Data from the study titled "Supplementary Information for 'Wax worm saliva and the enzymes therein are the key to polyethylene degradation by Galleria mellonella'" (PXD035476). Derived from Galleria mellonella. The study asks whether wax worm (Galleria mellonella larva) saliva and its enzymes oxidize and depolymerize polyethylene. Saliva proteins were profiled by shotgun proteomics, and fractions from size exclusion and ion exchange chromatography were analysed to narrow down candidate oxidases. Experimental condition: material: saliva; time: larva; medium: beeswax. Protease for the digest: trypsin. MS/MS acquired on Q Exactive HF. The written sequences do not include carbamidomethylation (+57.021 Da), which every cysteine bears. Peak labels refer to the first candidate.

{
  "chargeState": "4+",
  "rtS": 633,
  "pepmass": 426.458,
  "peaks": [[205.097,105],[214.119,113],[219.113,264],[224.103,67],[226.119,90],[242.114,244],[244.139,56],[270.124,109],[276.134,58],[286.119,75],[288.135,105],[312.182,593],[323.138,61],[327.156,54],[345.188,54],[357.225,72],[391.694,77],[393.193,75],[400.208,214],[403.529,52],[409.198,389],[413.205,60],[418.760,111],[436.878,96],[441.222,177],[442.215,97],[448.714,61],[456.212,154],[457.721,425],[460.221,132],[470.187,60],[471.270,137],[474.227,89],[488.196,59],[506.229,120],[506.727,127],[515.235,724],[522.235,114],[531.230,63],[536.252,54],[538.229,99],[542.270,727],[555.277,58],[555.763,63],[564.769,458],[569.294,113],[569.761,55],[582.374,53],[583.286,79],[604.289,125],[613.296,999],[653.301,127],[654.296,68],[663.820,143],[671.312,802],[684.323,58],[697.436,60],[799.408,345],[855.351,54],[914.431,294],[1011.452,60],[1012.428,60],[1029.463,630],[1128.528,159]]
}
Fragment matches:
312.182: y2
441.222: y3
542.270: y4
671.312: y5
799.408: y6
400.208: y6^2
914.431: y7
457.721: y7^2
1029.463: y8
515.235: y8^2
1128.528: y9
564.769: y9^2
613.296: y10^2
409.198: y10^3
663.820: y11^2
219.113: b2
276.134: b3
653.301: y5-18
327.156: y5-18^2
391.694: y6-17^2
448.714: y7-18^2
1011.452: y8-18
1012.428: y8-17
506.229: y8-18^2
555.763: y9-18^2
604.289: y10-18^2
460.221: b5-18
205.097: internal FG
413.205: internal TPVD
488.196: internal DDKE
555.277: internal PVDDK
684.323: internal PVDDKE
506.727: y8-18^2 isotope
Possible identities:
1. AFGTTPVDDKETEHR	0.99
Formula: C72H111N21O27
Calculated mass: 1701.7958 Da
Share of listed intensity explained: 76%
Bond coverage: 12 of 14